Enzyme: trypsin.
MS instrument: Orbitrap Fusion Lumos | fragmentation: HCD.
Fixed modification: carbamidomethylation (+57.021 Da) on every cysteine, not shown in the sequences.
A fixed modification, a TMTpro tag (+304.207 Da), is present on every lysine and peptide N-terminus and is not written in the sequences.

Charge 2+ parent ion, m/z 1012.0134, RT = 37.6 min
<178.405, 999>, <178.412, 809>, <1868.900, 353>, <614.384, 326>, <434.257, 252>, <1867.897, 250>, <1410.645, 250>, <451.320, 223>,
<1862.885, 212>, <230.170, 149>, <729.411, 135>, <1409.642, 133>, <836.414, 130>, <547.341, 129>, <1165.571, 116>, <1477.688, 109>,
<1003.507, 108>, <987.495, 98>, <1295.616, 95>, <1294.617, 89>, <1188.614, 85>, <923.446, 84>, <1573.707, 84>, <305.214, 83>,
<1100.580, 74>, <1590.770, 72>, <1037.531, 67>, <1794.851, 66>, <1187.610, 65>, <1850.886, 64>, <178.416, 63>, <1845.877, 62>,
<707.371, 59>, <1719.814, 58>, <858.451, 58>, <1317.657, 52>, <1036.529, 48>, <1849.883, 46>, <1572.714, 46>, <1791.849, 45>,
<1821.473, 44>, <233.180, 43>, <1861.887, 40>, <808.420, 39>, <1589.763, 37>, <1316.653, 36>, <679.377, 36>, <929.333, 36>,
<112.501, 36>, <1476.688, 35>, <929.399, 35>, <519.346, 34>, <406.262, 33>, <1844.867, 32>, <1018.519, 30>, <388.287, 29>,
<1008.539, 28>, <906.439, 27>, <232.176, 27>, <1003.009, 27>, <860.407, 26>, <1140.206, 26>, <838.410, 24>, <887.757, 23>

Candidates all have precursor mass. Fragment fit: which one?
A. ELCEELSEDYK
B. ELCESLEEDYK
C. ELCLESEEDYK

B fits best. Ion types: b and y; matched: 16 for A, 20 for B and 16 for C.

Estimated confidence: secure, 99%
Explained peaks: 451.320 = y1+ | 614.384 = y2+ | 729.411 = y3+ | 858.451 = y4+ | 987.495 = y5+ | 1100.580 = y6+ | 1187.610 = y7+ | 1316.653 = y8+ | 1476.688 = y9+ | 1589.763 = y10+ | 434.257 = b1+ | 547.341 = b2+ | 707.371 = b3+ | 836.414 = b4+ | 923.446 = b5+ | 1036.529 = b6+ | 1165.571 = b7+ | 1294.617 = b8+ | 1409.642 = b9+ | 1572.714 = b10+ | 1018.519 = b6-H2O+ | 406.262 = a1+ | 519.346 = a2+ | 679.377 = a3+ | 808.420 = a4+ | 1008.539 = a6+ | 1003.009 = prec-H2O++ | 1003.507 = prec-NH3++ | 305.214 = tag ion | 1188.614 = y7+ isotope | 1295.616 = b8+ isotope | 1317.657 = y8+ isotope | 1573.707 = b10+ isotope